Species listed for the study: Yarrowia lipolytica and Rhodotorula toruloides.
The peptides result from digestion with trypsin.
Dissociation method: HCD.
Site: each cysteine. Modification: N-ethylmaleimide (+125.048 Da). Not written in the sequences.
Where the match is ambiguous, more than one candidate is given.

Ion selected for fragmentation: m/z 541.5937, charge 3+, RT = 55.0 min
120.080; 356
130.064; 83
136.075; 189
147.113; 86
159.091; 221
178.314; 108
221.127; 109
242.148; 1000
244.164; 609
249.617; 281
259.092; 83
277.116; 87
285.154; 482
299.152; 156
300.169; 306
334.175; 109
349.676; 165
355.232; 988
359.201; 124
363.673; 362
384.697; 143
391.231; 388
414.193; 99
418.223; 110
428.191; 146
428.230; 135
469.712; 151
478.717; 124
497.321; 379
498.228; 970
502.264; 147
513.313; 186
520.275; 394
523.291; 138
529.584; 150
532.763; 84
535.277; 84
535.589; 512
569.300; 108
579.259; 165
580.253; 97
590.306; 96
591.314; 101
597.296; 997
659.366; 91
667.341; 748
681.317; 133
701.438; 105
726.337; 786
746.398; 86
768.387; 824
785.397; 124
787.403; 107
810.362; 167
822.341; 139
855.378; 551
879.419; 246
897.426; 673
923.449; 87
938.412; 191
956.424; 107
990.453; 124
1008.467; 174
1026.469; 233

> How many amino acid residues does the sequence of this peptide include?
13 amino acid residues.

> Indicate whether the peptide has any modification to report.
No.

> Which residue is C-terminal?
Lysine [K].

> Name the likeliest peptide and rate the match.
#1 PRDEVEETFEFPK | 0.99

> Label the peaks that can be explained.
120.080 -> imm. F | 147.113 -> y1 | 244.164 -> y2 | 249.617 -> b4 2+ | 259.092 -> EE internal | 277.116 -> FE internal | 299.152 -> b5 2+ | 334.175 -> y5 2+ | 363.673 -> b6 2+ | 384.697 -> y6 2+ | 391.231 -> y3 | 428.191 -> b7 2+ | 469.712 -> b8-H2O 2+ | 478.717 -> b8 2+ | 498.228 -> b4 | 502.264 -> y4-H2O | 520.275 -> y4 | 535.589 -> parent-H2O 3+ | 569.300 -> a5 | 597.296 -> b5 | 667.341 -> y5 | 726.337 -> b6 | 768.387 -> y6 | 855.378 -> b7 | 879.419 -> y7-H2O | 897.426 -> y7 | 938.412 -> b8-H2O | 956.424 -> b8 | 1008.467 -> y8-H2O | 1026.469 -> y8

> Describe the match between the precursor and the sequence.
The calculated value is m/z 541.5947, and the resulting error is -1.9 ppm.

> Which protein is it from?
BY PROTMAP: gi|647403067|emb|CDR49241.1| RHTO0S24e01596g1_1 [Rhodosporidium toruloides] (FGENESH: predicted gene_9.455, A0A0K3CJY3, Rhodotorula toruloides), residues 1941 to 1953; it is shared, with other genes numbering 1.

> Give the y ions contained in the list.
y1, y2, y3, y4, y5, y6, y7 and y8.